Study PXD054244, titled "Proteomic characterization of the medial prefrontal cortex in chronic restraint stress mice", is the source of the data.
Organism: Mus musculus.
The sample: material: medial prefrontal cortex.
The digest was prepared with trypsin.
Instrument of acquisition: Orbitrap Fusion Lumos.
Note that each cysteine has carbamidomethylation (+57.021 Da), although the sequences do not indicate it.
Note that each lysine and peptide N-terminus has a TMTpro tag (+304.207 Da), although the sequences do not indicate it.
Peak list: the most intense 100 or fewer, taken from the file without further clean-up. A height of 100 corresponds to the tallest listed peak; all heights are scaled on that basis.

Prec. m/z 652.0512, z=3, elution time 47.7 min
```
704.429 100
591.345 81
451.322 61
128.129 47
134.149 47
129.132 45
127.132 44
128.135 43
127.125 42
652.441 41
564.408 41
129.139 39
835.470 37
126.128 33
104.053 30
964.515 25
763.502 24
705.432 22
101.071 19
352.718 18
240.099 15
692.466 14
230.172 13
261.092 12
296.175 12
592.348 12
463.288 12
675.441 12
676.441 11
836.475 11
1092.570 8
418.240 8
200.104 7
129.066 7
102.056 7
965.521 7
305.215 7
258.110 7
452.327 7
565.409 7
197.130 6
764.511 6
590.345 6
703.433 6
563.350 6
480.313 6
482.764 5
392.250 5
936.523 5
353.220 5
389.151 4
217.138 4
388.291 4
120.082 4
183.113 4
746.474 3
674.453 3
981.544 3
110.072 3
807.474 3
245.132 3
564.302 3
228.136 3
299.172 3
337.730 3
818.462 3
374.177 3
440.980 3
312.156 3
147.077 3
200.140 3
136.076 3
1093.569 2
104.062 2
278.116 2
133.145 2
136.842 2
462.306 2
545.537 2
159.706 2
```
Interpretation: SAQWRTVEGALK (confident)
Calculated mass: 1953.1293 Da | Precursor mass error: +1.3 ppm | Backbone bonds with an ion: 6 of 11 | Source protein: MICOS complex subunit Mic60 (Immt, Q8CAQ8) | Taxon: Mus musculus | Measured neutral mass: 1953.132 Da
Ions assigned:
451.32	y1 +K
564.41	y2 +L
692.47	y4 +GA
392.25	b1 +S
463.29	b2 +A
591.35	b3 +Q
674.45	y4-H2O
675.44	y4-NH3
563.35	a3
240.10	int(EGA-H2O)
258.11	int(EGA)
101.07	imm(Q)
102.06	imm(E)
305.22	intact tag
126.13	reporter
127.13	reporter
127.13	reporter
128.13	reporter
128.14	reporter
129.13	reporter
129.14	reporter
133.15	reporter
134.15	reporter
452.33	y1 iso1
565.41	y2 iso1
592.35	b3 iso1